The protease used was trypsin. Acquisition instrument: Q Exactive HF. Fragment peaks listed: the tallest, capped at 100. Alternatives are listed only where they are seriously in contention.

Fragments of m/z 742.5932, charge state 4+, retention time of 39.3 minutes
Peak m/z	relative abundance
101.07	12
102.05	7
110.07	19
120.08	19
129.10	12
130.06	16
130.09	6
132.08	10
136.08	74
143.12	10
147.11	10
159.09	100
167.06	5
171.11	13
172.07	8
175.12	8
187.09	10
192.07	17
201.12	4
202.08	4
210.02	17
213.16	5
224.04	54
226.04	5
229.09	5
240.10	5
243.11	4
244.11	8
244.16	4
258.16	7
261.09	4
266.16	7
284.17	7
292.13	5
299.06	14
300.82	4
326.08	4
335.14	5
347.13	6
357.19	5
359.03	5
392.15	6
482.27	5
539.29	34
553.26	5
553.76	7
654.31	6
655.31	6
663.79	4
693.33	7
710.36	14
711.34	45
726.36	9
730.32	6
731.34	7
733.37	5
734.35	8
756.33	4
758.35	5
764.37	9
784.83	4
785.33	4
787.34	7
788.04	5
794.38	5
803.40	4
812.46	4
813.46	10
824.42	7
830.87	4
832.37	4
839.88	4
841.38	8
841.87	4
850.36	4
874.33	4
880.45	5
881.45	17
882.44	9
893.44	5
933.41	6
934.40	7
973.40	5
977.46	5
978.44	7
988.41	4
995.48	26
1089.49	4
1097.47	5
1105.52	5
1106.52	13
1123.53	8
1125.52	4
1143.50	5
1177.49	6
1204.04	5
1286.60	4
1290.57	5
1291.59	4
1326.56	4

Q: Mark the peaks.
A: 101.07 -> immonium Q, 110.07 -> immonium H, 120.08 -> immonium F, 129.10 -> y(1)-18, 130.09 -> y(1)-17, 136.08 -> immonium Y, 143.12 -> a(2), 147.11 -> y(1), 159.09 -> immonium W, 171.11 -> b(2), 172.07 -> internal GN, 229.09 -> internal GNG, 243.11 -> internal QN, 244.11 -> internal GW, 266.16 -> y(2)-18, 284.17 -> y(2), 292.13 -> internal QY, 335.14 -> internal YGN, 357.19 -> b(3), 392.15 -> internal YGNG, 482.27 -> y(4), 539.29 -> y(5), 553.76 -> y(11)-17(2+), 654.31 -> y(6), 693.33 -> y(7)-18, 711.34 -> y(7), 824.42 -> y(8), 830.87 -> y(16)-17(2+), 832.37 -> b(15)-18(2+), 841.38 -> b(15)(2+), 881.45 -> y(9), 977.46 -> y(10)-18, 995.48 -> y(10), 1105.52 -> y(11)-18, 1106.52 -> y(11)-17, 1125.52 -> b(10)-18, 1143.50 -> b(10), 1286.60 -> y(12), 1290.57 -> b(11)

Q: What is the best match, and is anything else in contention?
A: LGWSQYHDVGFYGNGYQNGIGN[Deamidated]GPTHK, probability 98%

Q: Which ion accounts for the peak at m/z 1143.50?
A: Peak at m/z 1143.50, assigned b(10): the first 10 residues (LGWSQYHDVG), charge 1+.